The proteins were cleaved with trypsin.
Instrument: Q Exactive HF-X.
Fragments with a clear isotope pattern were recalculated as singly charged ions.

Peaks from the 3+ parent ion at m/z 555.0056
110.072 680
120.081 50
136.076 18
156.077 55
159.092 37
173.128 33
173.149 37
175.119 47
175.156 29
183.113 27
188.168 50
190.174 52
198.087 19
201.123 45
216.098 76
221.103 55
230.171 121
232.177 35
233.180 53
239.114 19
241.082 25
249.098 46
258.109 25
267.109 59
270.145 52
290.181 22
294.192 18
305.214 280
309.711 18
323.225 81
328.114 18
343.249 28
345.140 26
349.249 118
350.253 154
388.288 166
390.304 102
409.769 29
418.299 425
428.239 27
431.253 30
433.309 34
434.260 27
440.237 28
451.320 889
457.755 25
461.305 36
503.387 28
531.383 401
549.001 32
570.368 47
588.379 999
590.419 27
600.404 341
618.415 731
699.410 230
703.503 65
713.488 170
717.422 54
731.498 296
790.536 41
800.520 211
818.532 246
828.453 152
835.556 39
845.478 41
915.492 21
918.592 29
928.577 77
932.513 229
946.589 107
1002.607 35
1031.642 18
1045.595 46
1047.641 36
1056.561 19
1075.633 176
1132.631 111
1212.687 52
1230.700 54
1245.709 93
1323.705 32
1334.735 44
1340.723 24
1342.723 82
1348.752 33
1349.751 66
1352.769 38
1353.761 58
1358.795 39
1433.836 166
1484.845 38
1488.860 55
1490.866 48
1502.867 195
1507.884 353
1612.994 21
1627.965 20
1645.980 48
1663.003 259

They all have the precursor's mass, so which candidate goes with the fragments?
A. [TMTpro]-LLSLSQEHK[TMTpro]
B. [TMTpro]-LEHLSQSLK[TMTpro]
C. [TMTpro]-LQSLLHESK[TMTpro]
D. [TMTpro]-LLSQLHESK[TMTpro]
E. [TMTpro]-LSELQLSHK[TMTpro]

(A)

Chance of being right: 0.99
Annotation: 588.38 (y2); 451.32 (y1); 618.42 (b3); 110.07 (imm. H); 418.30 (b1); 531.38 (b2); 600.40 (b3-H2O); 731.50 (b4); 305.21 (intact tag); 1663.00 (precursor); 818.53 (b5); 699.41 (y3-H2O); 932.51 (y5); 800.52 (b5-H2O); 1075.63 (b7); 713.49 (b4-H2O); 828.45 (y4-NH3); 1132.63 (y7); 946.59 (b6); 390.30 (a1); 1245.71 (y8); 928.58 (b6-H2O); 216.10 (SQ internal); 703.50 (a4); 267.11 (EH internal); 717.42 (y3); 1212.69 (b8); 570.37 (y2-H2O); 1045.60 (y6); 249.10 (EH-H2O internal); 201.12 (LS internal); 845.48 (y4); 790.54 (a5); 1047.64 (a7); 433.31 (y1-H2O); 173.13 (LS-CO internal); 549.00 (precursor-H2O+++); 918.59 (a6); 503.39 (a2); 183.11 (LS-H2O internal); 590.42 (a3); 345.14 (SQE internal); 457.76 (y5-H2O++); 258.11 (QE internal); 915.49 (y5-NH3); 239.11 (EH-CO internal); 198.09 (SQ-H2O internal)